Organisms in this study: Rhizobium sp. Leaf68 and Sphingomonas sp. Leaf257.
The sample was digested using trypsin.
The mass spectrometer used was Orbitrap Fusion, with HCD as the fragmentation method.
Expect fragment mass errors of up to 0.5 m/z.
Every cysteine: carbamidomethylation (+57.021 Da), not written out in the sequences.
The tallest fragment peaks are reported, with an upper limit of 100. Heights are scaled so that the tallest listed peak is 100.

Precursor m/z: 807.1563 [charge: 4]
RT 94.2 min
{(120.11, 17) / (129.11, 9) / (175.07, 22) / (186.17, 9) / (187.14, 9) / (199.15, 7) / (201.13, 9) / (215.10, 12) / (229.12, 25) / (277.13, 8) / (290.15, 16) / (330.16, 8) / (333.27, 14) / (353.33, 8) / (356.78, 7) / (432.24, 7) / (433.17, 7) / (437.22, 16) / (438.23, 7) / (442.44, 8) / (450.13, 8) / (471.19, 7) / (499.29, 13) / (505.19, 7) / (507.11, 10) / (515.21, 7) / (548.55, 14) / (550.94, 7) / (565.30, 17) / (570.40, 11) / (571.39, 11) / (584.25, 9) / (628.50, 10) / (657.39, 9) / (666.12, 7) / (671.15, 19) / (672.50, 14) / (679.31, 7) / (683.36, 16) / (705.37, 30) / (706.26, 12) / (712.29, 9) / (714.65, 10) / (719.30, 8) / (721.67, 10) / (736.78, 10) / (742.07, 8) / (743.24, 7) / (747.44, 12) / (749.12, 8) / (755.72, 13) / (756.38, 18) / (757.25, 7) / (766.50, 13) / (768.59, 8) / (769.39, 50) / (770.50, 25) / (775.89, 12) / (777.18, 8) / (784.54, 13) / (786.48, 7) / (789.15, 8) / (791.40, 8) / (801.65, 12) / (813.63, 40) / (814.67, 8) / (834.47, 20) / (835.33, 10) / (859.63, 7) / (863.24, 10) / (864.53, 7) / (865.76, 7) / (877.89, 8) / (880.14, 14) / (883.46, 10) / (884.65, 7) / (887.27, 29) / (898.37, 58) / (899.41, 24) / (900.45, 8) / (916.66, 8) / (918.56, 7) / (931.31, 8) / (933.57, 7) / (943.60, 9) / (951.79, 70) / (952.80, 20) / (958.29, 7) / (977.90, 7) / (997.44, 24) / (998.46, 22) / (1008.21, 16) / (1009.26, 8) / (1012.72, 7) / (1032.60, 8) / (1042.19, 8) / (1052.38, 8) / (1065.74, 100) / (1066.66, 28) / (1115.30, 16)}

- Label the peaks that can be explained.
  175.07: y1 | 290.15: y2 | 437.22: y3 | 565.30: y4 | 712.29: y5 | 356.78: y5^2+ | 769.39: y6 | 898.37: y7 | 997.44: y8 | 943.60: y16^2+ | 471.19: b5 | 570.40: b6 | 683.36: b7 | 784.54: b8 | 883.46: b9 | 442.44: b9^2+ | 571.39: b11^2+ | 671.15: b13^2+ | 813.63: b16^2+ | 887.27: b17^2+ | 951.79: b18^2+ | 1008.21: b19^2+ | 1065.74: b20^2+ | 1115.30: b21^2+ | 766.50: b8-H2O | 129.11: a2 | 756.38: b15^2+ or a8 | 120.11: imm(F) | 770.50: y6 iso1 | 884.65: b9 iso1 | 899.41: y7 iso1

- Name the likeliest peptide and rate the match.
  VGKEGVITVEEAKGLDFELDVVEGM(+15.99)QFDR
Confidence: 99%

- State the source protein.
  Chaperonin GroEL (groL, A0ABU5LUD5, Sphingomonas sanguinis), residues 169 to 197.